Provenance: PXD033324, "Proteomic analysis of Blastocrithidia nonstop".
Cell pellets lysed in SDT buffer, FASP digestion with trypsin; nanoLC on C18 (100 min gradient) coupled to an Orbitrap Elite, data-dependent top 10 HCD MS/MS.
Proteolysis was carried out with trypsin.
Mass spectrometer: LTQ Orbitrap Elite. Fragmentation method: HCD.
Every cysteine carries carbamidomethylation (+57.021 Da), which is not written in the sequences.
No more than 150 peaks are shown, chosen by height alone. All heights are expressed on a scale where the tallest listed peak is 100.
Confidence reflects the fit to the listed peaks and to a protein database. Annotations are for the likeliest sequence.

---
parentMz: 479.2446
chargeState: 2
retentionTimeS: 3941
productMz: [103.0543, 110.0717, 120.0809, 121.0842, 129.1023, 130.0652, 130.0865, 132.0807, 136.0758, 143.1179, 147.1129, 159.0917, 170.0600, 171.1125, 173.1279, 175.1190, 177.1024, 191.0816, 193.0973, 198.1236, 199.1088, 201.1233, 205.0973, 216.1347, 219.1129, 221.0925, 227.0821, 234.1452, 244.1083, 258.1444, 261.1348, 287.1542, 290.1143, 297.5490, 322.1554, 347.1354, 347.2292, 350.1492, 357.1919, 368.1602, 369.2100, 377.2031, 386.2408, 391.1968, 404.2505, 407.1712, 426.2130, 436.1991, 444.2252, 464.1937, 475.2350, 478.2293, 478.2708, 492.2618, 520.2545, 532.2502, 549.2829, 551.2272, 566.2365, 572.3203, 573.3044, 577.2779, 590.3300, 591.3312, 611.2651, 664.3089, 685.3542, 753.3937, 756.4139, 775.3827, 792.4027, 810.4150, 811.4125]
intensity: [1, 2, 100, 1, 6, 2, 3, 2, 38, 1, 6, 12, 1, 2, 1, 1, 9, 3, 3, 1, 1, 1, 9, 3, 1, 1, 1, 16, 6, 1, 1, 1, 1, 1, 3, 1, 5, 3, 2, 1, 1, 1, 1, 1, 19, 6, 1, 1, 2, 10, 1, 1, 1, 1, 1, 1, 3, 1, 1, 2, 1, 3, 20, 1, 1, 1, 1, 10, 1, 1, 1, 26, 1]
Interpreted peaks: 147.1129 y1, 234.1452 y2, 347.2292 y3, 404.2505 y4, 590.3300 y5, 753.3937 y6, 377.2031 y6²⁺, 810.4150 y7, 205.0973 b2, 368.1602 b3, 611.2651 b5, 129.1023 y1-H2O, 130.0865 y1-NH3, 216.1347 y2-H2O, 386.2408 y4-H2O, 572.3203 y5-H2O, 573.3044 y5-NH3, 287.1542 y5-NH3²⁺, 792.4027 y7-H2O, 350.1492 b3-H2O, 177.1024 a2, 143.1179 GL-CO internal, 171.1125 GL internal, 173.1279 LS-CO internal, 193.0973 GY-CO internal, 201.1233 LS internal, 221.0925 GY internal, 244.1083 WG internal, 258.1444 GLS internal, 357.1919 WGL internal, 407.1712 GYW internal, 444.2252 WGLS internal, 464.1937 GYWG internal, 520.2545 YWGL internal, 120.0809 immonium F, 136.0758 immonium Y, 159.0917 immonium W, 121.0842 immonium F iso1, 591.3312 y5 iso1, 811.4125 y7 iso1
Candidate: FGYWGLSK
Match confidence: 0.99
Formula: C48H64N10O11
Theoretical neutral mass: 956.4756 Da
Intensity explained: 90%
Cleavages seen: 7 of 7